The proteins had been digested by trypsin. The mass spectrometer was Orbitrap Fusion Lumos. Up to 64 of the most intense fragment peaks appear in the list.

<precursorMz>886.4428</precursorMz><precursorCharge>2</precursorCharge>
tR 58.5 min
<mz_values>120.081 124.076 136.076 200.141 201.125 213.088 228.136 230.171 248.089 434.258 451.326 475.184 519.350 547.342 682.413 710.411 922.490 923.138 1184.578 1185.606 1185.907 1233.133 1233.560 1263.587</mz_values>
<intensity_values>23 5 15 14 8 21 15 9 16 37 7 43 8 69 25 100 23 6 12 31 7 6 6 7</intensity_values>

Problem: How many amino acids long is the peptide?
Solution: A total of 12 residues.

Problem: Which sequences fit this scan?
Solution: [TMTpro]-ELYPDFDLNLND
ID confidence: 99%
Competing matches: none close

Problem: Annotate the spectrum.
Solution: {"y2": 248.089, "b1": 434.258, "b2": 547.342, "b3": 710.411, "b5": 922.490, "b7": 1184.578, "a2": 519.350, "a3": 682.413, "int. LN-CO": 200.141, "int. PD": 213.088, "int. LN": 228.136, "int. PDFD": 475.184, "immonium F": 120.081, "immonium Y": 136.076}

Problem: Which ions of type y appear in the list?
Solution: y2.

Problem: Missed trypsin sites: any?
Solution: There are none.

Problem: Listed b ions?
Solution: b1, b2, b3, b5 and b7.

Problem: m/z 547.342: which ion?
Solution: m/z 547.342 represents b2, namely the first 2 residues (EL), charge 1+.